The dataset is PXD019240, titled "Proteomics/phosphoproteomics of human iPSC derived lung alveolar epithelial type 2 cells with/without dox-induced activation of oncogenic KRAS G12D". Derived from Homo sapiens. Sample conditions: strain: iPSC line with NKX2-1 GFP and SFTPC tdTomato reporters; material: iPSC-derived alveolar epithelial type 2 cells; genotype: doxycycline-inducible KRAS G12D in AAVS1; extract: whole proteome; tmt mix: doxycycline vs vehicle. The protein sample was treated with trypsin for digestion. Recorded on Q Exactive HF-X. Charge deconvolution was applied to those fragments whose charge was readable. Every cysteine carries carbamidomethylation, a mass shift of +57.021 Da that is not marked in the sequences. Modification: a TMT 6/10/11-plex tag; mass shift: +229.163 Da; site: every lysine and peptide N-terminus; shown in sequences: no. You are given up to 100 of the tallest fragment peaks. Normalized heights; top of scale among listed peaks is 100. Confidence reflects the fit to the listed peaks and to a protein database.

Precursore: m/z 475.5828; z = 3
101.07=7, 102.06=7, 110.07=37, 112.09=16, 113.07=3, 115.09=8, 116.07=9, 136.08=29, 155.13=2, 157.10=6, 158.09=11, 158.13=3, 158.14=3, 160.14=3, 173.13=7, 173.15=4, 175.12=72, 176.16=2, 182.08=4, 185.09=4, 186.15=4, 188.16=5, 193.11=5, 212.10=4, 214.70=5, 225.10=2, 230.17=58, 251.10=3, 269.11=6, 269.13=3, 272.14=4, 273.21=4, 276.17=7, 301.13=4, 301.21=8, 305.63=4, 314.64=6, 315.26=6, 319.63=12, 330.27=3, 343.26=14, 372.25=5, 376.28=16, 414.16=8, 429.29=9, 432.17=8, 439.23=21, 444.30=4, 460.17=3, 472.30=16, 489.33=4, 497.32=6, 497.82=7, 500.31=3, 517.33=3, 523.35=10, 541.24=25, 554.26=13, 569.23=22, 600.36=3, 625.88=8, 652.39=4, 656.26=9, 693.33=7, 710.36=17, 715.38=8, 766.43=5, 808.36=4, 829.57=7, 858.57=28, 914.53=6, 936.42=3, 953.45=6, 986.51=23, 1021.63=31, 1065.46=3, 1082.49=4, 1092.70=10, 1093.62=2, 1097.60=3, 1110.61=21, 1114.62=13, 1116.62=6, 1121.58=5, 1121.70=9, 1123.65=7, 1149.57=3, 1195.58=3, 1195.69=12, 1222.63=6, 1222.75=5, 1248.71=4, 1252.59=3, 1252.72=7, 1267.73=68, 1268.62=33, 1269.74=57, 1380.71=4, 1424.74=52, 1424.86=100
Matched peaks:
y1: 175.12
y2: 276.17
y3: 439.23
y4: 554.26
y5: 710.36
y7: 953.45
y8: 1082.49
b1: 343.26
b2: 472.30
b3: 600.36
b4: 715.38
b6: 986.51
b7: 1149.57
y1-NH3: 158.09
y5-NH3: 693.33
y6-NH3: 808.36
y7-NH3: 936.42
y8-NH3: 1065.46
a1: 315.26
a2: 444.30
a7: 1121.58
precursor: 1424.74
immonium Q: 101.07
immonium E: 102.06
immonium R-NH3: 112.09
immonium Y: 136.08
tag ion: 230.17
Assignment: LEQDRDYTR, very strong, 99%
PTMs: only the fixed ones | Chemical formula: C57[13C]4H98N17[15N]O21 | Mass error: +0.5 ppm | Protein: Serine/threonine-protein kinase 10 (STK10, O94804) | Observed mass: 1423.727 Da